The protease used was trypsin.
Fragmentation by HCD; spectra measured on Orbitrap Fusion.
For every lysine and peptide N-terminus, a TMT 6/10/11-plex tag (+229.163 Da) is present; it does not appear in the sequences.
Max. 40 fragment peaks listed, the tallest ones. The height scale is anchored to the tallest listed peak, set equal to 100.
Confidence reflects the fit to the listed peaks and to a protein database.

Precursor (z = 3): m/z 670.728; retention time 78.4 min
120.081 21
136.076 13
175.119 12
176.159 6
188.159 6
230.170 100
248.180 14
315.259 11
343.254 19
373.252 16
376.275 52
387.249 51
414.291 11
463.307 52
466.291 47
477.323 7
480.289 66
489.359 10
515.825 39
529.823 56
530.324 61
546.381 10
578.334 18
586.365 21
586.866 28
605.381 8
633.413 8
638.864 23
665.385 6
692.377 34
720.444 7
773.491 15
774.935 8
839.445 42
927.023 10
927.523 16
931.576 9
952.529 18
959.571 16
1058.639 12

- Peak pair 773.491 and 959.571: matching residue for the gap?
  Subtraction gives 186.080, which matches the residue mass of tryptophan (W) (186.079).

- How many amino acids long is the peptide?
  A total of 11 residues.

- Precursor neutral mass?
  Mass (neutral) 2009.162 Da, computed as (m/z − 1.00728) × 3.

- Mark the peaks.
  376.28 = y1 | 463.31 = y2 | 578.33 = y3 | 692.38 = y4 | 839.45 = y5 | 952.53 = y6 | 773.49 = b3 | 387.25 = b3++ | 959.57 = b4 | 480.29 = b4++ | 1058.64 = b5 | 529.82 = b5++ | 586.37 = b6++ | 931.58 = a4 | 120.08 = immonium F | 230.17 = tag ion | 530.32 = b5++ isotope | 586.87 = b6++ isotope

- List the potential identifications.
  KGEWVIFNDSK, probability 99%